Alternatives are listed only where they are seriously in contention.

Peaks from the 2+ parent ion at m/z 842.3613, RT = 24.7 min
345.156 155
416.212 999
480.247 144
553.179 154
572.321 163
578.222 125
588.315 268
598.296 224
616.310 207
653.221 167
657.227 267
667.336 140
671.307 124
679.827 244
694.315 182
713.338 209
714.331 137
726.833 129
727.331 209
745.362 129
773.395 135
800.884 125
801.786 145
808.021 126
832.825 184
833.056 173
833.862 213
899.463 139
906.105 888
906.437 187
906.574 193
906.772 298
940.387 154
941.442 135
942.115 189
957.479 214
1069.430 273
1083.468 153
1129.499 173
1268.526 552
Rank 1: AC[Carbamidomethyl]ALSIEESC[Trioxidation]RPGDK, long shot
Marked peaks: 345.156: internal C[Carbamidomethyl]AL | 416.212: y(4) | 572.321: y(5) | 588.315: a(6) | 598.296: b(6)-H2O | 616.310: b(6) | 726.833: y(13) 2+ | 727.331: b(7)-H2O | 745.362: b(7) | 833.862: parent-NH3 2+ | 1268.526: b(11)

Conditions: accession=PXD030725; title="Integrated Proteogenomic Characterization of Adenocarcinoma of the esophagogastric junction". The sample was taken from Homo sapiens. Conditions of this sample: material: esophagogastric junction tissue. Digest: trypsin. MS used: autoflex.